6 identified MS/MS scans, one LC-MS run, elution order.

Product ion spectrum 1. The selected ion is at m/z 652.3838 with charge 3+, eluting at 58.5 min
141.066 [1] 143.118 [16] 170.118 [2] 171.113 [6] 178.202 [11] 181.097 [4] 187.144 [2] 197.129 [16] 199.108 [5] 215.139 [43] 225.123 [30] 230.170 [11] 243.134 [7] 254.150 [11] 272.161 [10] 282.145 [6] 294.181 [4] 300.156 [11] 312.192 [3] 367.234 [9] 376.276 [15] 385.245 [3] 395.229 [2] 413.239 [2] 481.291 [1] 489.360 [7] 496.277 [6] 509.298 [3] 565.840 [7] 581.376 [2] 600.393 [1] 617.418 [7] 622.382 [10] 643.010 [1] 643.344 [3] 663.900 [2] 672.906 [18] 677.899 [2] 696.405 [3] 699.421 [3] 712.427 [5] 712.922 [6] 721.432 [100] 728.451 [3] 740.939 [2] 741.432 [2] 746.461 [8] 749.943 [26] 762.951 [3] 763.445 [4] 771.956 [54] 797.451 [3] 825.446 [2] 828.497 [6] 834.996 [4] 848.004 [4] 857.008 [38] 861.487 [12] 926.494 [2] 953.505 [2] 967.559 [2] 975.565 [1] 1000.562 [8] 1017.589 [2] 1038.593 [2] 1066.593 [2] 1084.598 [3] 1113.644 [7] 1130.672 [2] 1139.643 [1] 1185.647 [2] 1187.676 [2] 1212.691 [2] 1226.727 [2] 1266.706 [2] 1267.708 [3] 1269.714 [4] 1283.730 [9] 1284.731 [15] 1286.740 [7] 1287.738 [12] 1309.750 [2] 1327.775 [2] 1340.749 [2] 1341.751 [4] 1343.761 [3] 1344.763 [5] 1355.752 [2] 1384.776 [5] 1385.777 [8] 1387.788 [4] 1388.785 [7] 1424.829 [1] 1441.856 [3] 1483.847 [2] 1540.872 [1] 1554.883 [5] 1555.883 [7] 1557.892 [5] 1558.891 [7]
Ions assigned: internal-LG-CO = 143.118, internal-LG = 171.113, internal-TP-H2O = 181.097, internal-TP = 199.108, a2+ = 215.139, b2-H2O+ = 225.123, intact tag = 230.170, b2+ = 243.134, a3+ = 272.161, b3-H2O+ = 282.145, internal-ITP-H2O = 294.181, b3+ = 300.156, internal-ITP = 312.192, y1+ = 376.276, a4+ = 385.245, b4-H2O+ = 395.229, b4+ = 413.239, y2+ = 489.360, b5-H2O+ = 496.277, y6++ = 509.298, y7++ = 565.840, internal-PTIIR = 581.376, y3-NH3+ = 600.393, y3+ = 617.418, y8++ = 622.382, y9-H2O++ = 663.900, y9++ = 672.906, internal-PTIIRD = 696.405, y10-H2O++ = 712.427, y10-NH3++ = 712.922, y10++ = 721.432, y4-H2O+ = 728.451, y4+ = 746.461, y11-H2O++ = 762.951, y11-NH3++ = 763.445, y11++ = 771.956, y12++ = 828.497, y13-H2O++ = 848.004, y13++ = 857.008, y5+ = 861.487, y6-NH3+ = 1000.562, y6+ = 1017.589, y7-NH3+ = 1113.644, y7+ = 1130.672, y8-NH3+ = 1226.727, y9-NH3+ = 1327.775, y10-NH3+ = 1424.829, y10+ = 1441.856
Sequence: ELGITPTIIRDEQLK[TMT6plex]
Estimated confidence: 0.99
Calculated monoisotopic mass: 1954.1302 Da | Source protein: Probable aminopeptidase NPEPL1 (Npepl1, Q6NSR8)

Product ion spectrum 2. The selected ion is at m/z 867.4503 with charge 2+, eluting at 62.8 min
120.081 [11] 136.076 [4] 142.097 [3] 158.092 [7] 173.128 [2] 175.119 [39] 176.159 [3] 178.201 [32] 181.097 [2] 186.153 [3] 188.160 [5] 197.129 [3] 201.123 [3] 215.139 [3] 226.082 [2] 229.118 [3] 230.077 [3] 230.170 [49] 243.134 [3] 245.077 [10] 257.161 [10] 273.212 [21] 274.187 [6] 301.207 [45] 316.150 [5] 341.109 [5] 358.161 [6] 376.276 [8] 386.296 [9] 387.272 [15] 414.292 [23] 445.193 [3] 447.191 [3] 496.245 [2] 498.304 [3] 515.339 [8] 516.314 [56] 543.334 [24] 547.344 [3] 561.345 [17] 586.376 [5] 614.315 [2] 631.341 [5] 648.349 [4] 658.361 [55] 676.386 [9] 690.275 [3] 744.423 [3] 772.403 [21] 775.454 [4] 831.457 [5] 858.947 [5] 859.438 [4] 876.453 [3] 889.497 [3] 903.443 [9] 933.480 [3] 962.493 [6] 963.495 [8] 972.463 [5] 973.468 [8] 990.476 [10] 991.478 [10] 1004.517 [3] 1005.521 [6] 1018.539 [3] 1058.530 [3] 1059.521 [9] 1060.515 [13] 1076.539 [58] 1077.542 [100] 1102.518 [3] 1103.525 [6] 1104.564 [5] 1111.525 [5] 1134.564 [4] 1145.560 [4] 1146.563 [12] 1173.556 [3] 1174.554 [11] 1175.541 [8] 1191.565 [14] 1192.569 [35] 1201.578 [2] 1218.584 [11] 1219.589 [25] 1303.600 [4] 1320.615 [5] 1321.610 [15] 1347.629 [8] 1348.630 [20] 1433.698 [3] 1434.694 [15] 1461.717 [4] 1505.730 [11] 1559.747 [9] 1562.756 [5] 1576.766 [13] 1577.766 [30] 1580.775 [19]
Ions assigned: y1-NH3+ = 158.092, internal-SL-CO = 173.128, y1+ = 175.119, internal-SL = 201.123, internal-LE-CO = 215.139, internal-LD = 229.118, internal-N[Deamidated]N = 230.077, intact tag = 230.170, internal-LE = 243.134, internal-EN[Deamidated] = 245.077, y2-NH3+ = 257.161, a1+ = 273.212, y2+ = 274.187, b1+ = 301.207, internal-SLD = 316.150, internal-LEN[Deamidated] = 358.161, a2+ = 386.296, y3+ = 387.272, b2+ = 414.292, internal-SLDE = 445.193, internal-MSLD = 447.191, y4-H2O+ = 498.304, a3+ = 515.339, y4+ = 516.314, b3+ = 543.334, y5-NH3+ = 614.315, y5+ = 631.341, b4+ = 658.361, y6+ = 744.423, b5+ = 772.403, y7+ = 831.457, b6+ = 903.443, y8+ = 962.493, b7-H2O+ = 972.463, b7+ = 990.476, b7+ isotope = 991.478, y9-H2O+ = 1058.530, y9-NH3+ = 1059.521, y9+ = 1076.539, y10-H2O+ = 1173.556, y10+ = 1191.565, b9+ = 1218.584, y11+ = 1320.615, b10+ = 1347.629, y12+ = 1433.698
Sequence: [TMT6plex]-ALEN[Deamidated]NMSLDEIVR
Estimated confidence: 0.99
Calculated monoisotopic mass: 1732.8868 Da | Source protein: Carbamoyl-phosphate synthase [ammonia], mitochondrial (Cps1, Q8C196)

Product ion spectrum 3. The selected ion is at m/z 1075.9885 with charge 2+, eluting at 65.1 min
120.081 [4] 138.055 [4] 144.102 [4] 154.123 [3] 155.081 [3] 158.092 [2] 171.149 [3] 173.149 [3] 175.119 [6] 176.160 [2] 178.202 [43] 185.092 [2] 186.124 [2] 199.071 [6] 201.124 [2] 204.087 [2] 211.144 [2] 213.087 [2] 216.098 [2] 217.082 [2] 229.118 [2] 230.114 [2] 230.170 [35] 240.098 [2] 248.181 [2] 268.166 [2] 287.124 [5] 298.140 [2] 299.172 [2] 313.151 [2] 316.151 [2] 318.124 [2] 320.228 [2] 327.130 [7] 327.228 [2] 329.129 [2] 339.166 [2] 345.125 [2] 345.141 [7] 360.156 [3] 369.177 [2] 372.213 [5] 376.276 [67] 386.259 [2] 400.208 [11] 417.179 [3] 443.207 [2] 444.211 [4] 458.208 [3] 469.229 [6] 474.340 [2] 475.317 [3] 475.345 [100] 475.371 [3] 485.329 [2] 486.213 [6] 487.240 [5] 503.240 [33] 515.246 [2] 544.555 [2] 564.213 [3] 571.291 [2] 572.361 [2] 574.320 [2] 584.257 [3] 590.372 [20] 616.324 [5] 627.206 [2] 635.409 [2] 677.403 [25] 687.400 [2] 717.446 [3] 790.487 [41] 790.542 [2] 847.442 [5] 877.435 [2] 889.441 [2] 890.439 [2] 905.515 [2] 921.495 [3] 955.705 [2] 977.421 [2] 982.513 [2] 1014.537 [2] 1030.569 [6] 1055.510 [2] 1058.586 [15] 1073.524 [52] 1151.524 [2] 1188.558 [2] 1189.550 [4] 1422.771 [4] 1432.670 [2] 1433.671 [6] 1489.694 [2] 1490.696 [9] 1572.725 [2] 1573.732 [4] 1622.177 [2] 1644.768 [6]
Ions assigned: immonium F = 120.081, y1-NH3+ = 158.092, y1+ = 175.119, b2-H2O+ = 199.071, b2+ = 217.082, internal-QVA = 299.172, y2-NH3+ = 318.124, b3-H2O+ = 327.130, internal-PAC[Carbamidomethyl] = 329.129, internal-PSC[Carbamidomethyl] = 345.125, b3+ = 345.141, internal-PFD = 360.156, internal-GPFD = 417.179, b4+ = 444.211, internal-PSC[Carbamidomethyl]L = 458.208, y4-NH3+ = 486.213, y4+ = 503.240, b5+ = 515.246, internal-PSC[Carbamidomethyl]LL = 571.291, y5+ = 616.324, y7+ = 889.441, y9-H2O+ = 1055.510, y9+ = 1073.524, y10+ = 1188.558, y12+ = 1432.670, y13+ = 1489.694, y14-CH4SO+ = 1572.725, y14-CH4SO+ isotope = 1573.732
Sequence: DTQVAM[Oxidation]GPFDPSC[Carbamidomethyl]LLPAC[Carbamidomethyl]R
Estimated confidence: 0.99
Calculated monoisotopic mass: 2149.9595 Da | Source protein: Carbonic anhydrase 5A, mitochondrial (Ca5a, P23589)

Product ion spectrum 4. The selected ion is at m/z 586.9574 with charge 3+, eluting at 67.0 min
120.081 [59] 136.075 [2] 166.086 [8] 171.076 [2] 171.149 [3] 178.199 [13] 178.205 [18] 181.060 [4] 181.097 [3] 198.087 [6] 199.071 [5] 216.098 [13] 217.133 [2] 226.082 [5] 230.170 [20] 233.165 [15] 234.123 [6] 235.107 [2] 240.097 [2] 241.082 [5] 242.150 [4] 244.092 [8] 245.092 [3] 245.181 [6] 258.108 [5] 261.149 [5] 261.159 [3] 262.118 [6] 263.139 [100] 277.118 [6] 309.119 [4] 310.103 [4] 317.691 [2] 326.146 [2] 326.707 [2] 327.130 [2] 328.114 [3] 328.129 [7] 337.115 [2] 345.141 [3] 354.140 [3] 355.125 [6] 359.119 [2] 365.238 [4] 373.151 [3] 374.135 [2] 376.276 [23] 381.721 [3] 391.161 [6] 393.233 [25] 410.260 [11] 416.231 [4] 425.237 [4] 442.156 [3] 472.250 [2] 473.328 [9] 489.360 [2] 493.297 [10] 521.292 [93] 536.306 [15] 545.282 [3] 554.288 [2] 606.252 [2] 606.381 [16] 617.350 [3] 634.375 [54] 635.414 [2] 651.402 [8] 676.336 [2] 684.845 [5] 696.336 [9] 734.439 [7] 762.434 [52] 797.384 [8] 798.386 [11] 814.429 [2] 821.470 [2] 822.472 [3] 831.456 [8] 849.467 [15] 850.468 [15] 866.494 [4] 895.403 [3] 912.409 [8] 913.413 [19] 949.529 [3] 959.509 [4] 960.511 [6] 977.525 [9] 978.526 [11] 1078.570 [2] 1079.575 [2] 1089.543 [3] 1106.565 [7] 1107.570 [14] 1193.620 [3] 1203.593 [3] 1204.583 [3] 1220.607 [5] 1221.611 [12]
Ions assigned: immonium F = 120.081, immonium Y = 136.075, y1+ = 166.086, internal-QS-H2O = 198.087, internal-QS = 216.098, internal-EN-H2O = 226.082, intact tag = 230.170, internal-NF-CO = 234.123, internal-QE-H2O = 240.097, internal-QL = 242.150, internal-EN = 244.092, internal-QE = 258.108, internal-NF = 262.118, y2+ = 263.139, internal-FE = 277.118, internal-SQE-H2O = 327.130, internal-SQE = 345.141, a1+ = 365.238, internal-ENF-H2O = 373.151, internal-ENF = 391.161, b1+ = 393.233, a2+ = 493.297, b2+ = 521.292, a3+ = 606.381, b3-NH3+ = 617.350, b3+ = 634.375, a4+ = 734.439, b4+ = 762.434, a5+ = 821.470, b5-H2O+ = 831.456, b5+ = 849.467, b5+ isotope = 850.468, a6+ = 949.529, b6-H2O+ = 959.509, b6+ = 977.525, b6+ isotope = 978.526, a7+ = 1078.570, a7+ isotope = 1079.575, b7-NH3+ = 1089.543, b7+ = 1106.565, b8-NH3+ = 1203.593, b8+ = 1220.607
Sequence: [TMT6plex]-YQLQSQENFEPF
Estimated confidence: 0.99
Calculated monoisotopic mass: 1757.8464 Da | Source protein: Fatty acid-binding protein, liver (Fabp1, P12710) | Cleavage: one end was not made by the enzyme

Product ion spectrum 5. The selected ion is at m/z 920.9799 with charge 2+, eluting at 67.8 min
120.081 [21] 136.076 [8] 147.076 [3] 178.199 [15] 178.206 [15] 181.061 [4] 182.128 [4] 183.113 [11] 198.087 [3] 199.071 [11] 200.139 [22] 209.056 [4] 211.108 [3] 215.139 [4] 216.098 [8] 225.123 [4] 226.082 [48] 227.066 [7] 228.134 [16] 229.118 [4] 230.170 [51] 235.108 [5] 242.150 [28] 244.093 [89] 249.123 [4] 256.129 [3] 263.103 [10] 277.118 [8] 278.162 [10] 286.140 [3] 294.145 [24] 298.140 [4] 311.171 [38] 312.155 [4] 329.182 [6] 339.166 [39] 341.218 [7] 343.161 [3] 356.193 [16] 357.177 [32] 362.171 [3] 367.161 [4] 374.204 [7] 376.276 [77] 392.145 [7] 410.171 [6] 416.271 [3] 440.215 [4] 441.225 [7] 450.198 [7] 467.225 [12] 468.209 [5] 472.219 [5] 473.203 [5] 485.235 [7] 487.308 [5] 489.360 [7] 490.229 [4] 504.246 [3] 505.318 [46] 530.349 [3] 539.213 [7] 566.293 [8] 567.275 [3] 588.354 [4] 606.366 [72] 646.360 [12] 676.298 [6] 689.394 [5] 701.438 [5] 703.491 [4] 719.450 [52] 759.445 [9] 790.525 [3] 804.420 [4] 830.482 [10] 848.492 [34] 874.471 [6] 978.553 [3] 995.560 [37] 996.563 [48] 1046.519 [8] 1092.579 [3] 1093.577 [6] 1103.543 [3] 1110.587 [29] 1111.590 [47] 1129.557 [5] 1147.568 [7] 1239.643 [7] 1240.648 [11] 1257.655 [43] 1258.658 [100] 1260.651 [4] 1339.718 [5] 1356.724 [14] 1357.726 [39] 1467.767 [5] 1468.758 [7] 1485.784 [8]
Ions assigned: immonium F = 120.081, internal-NI-CO = 200.139, internal-LT = 215.139, a2+ = 216.098, b2-H2O+ = 226.082, b2-NH3+ = 227.066, internal-NI = 228.134, intact tag = 230.170, internal-FD-CO = 235.108, internal-IQ = 242.150, b2+ = 244.093, internal-FE-CO = 249.123, internal-FD = 263.103, internal-FE = 277.118, a3+ = 329.182, b3-H2O+ = 339.166, internal-IQV = 341.218, internal-NIQ = 356.193, b3+ = 357.177, internal-VFD = 362.171, y1+ = 376.276, internal-DFE = 392.145, internal-FDF = 410.171, b4-H2O+ = 467.225, b4-NH3+ = 468.209, b4+ = 485.235, y2-H2O+ = 487.308, internal-QVFD = 490.229, y2+ = 505.318, internal-FDFE = 539.213, b5-H2O+ = 566.293, b5-NH3+ = 567.275, y3-H2O+ = 588.354, y3+ = 606.366, y4-H2O+ = 701.438, y4+ = 719.450, y5-H2O+ = 830.482, y5+ = 848.492, y6+ = 995.560, y7-H2O+ = 1092.579, y7+ = 1110.587, y8-H2O+ = 1239.643, y8+ = 1257.655, y9+ = 1356.724, y10-NH3+ = 1467.767, y10-NH3+ isotope = 1468.758
Sequence: ENIQVFDFELTEK[TMT6plex]
Estimated confidence: 0.99
Calculated monoisotopic mass: 1839.9457 Da

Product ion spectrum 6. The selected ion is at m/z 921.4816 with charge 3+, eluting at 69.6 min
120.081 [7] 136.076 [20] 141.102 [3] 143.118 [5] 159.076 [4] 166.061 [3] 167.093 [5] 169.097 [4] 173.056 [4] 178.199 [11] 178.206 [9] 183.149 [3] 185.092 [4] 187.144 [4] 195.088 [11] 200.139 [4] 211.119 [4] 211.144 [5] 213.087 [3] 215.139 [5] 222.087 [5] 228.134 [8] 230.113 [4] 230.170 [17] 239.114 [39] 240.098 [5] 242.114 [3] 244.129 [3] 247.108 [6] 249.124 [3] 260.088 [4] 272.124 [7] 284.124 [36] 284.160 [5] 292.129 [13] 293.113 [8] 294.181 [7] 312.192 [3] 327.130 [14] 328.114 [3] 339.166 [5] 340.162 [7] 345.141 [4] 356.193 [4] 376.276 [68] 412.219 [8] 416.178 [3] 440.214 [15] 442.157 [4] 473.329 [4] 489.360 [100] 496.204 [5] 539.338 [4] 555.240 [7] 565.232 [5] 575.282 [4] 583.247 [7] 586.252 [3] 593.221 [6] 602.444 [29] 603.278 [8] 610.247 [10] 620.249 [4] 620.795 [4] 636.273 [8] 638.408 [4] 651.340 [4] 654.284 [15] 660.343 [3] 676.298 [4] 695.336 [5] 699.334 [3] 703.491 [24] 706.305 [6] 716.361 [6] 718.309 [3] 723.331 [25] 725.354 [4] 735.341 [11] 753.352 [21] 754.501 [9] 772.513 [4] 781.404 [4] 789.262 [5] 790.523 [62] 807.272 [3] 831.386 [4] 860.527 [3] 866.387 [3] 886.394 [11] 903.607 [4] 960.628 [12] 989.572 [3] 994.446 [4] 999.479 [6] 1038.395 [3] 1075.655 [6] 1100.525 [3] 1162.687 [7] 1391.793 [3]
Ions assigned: immonium Y = 136.076, internal-PA-CO = 141.102, internal-TG = 159.076, internal-PA = 169.097, b2+ = 173.056, internal-DP-CO = 185.092, internal-LT-CO = 187.144, internal-NI-CO = 200.139, internal-DP = 213.087, internal-LT = 215.139, internal-NI = 228.134, internal-TGA = 230.113, intact tag = 230.170, a3+ = 244.129, internal-SDG = 260.088, b3+ = 272.124, internal-PAD = 284.124, internal-PDN = 327.130, internal-DPD = 328.114, y1+ = 376.276, a5+ = 412.219, b5+ = 440.214, internal-DPDN = 442.157, y2+ = 489.360, internal-PADPD = 496.204, b6+ = 555.240, y3+ = 602.444, internal-PDNIY = 603.278, internal-PADPDN = 610.247, y4+ = 703.491, internal-PDNIYL = 716.361, y5-H2O+ = 772.513, y5+ = 790.523, y6+ = 903.607, y7+ = 960.628, b10+ = 994.446, y8+ = 1075.655, y9+ = 1162.687, y12+ = 1391.793
Sequence: DGVPADPDNIYLTTGASDGISTILK[TMT6plex]
Estimated confidence: 0.99
Calculated monoisotopic mass: 2761.4225 Da | Source protein: Alanine aminotransferase 2 (Gpt2, Q8BGT5)

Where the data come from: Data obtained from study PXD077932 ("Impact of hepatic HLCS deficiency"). Sample from Mus musculus. Experimental condition: run type: fraction series; material: liver; genotype: Hlcs floxed; time: 24 h fasted; tmt mix: eGFP-injected control and iCre-injected Hlcs liver knockout; fraction: 17. Proteolysis: trypsin. Recorded with HCD fragmentation (instrument: Orbitrap Fusion Lumos).